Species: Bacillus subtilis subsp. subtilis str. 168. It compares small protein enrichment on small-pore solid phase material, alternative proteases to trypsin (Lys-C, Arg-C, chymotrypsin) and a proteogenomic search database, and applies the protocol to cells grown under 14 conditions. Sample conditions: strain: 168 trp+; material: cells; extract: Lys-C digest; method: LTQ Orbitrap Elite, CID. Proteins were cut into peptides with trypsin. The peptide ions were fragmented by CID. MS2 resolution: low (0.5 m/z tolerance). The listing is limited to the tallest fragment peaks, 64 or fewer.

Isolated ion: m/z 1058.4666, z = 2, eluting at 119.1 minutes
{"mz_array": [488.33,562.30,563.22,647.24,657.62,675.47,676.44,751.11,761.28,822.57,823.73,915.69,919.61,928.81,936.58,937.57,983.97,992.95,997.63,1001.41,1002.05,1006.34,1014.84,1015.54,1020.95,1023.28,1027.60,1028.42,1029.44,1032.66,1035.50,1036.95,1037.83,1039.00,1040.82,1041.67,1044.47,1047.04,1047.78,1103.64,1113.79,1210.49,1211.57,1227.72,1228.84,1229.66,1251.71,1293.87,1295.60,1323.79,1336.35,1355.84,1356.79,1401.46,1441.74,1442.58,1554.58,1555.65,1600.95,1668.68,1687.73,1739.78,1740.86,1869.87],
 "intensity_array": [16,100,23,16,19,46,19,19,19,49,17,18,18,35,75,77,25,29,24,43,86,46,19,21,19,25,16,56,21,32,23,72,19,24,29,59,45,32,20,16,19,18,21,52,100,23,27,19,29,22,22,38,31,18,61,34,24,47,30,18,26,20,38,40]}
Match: (+43.01)-AEWSDEQYQNFINAETK (prob. 0.80)
Ions assigned:
ion	m/z
y5	562.30
y8	936.58
b11	1441.74
y10	1227.72
y7	822.57
y6	675.47
y16++	1001.41
y11	1355.84
b11 13C	1442.58
y11 13C	1356.79
b8-NH3	1035.50
y5 13C	563.22
b14	1739.78
b6	761.28
y6 13C	676.44
b13	1668.68
y8-NH3	919.61
y7 13C	823.73